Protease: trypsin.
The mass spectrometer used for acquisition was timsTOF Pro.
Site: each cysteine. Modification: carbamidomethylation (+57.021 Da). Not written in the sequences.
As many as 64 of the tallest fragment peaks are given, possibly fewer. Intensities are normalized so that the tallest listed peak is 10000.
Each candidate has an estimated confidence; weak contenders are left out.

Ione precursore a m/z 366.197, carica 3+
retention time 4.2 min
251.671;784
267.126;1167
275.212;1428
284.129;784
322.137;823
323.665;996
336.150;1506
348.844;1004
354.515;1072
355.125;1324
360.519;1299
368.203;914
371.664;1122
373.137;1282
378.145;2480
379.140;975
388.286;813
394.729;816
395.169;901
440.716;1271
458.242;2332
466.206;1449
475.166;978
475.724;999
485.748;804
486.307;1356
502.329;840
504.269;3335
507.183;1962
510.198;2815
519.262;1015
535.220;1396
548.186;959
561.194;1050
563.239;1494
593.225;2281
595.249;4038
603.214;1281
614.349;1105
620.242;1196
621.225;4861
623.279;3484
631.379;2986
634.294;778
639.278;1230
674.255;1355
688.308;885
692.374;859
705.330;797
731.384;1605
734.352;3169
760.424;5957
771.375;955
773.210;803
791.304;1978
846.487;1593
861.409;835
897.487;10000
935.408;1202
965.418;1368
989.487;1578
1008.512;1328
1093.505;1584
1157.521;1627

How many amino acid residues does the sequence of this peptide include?
The peptide has 9 residues.

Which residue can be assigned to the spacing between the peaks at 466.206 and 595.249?
The residue mass of glutamate (E) is 129.043, which matches the gap of 129.043.

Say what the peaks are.
275.212	y2
388.286	y3
502.329	y4
251.671	y4^2+
631.379	y5
760.424	y6
897.487	y7
466.206	b4
595.249	b5
614.349	y5-17
1008.512	y8-17
504.269	y8-18^2+
360.519	p-17^3+
355.125	internal EEN-18
373.137	internal EEN
395.169	internal QHE
510.198	internal HEEN

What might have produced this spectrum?
AQHEENIKK - 0.99

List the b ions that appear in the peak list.
b4 and b5.

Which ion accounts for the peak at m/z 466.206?
Ion: b4. m/z: 466.206. Corresponds to the first 4 residues (AQHE), charge 1+.

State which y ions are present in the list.
y2, y3, y4, y5, y6 and y7.

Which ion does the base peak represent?
m/z 897.487 is due to y7, that is, the last 7 residues (HEENIKK), charge 1+.